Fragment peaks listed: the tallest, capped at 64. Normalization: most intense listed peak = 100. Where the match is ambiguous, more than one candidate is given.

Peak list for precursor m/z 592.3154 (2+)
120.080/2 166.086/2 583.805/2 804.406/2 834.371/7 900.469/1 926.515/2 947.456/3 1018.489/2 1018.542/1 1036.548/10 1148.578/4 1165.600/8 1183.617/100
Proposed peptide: QERSFRITF
Probability: 0.90
PTMs: none; Elemental formula: C53H82N16O15; Monoisotopic mass: 1182.6146 Da; Matched intensity: 77%; Bond coverage: 3 of 8; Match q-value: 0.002; Source protein: Nuclear pore glycoprotein p62 (NUP62, P37198); Protein positions: 513-521; Observed mass: 1182.616 Da; Residues whose order the peaks leave open: Q1-E2, R3-R6, I7-T8
Interpreted peaks: 166.086 y1; 926.515 y7; 804.406 b6; 1018.542 b8; 900.469 b7-NH3; 583.805 p-NH3 2+; 1183.617 p; 120.080 imm(F)

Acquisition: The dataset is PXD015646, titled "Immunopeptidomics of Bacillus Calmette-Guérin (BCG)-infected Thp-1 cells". Experimental condition: organism: Homo sapiens infected with Mycobacterium bovis BCG; strain: THP-1; material: macrophage-like cells (PMA-differentiated); treatment: infection with BCG-GFP; extract: HLA class I-bound peptides (W6/32 immunoprecipitation); fraction: pooled odd HPLC fractions. No protease was added before measurement. Run on Orbitrap Fusion Lumos.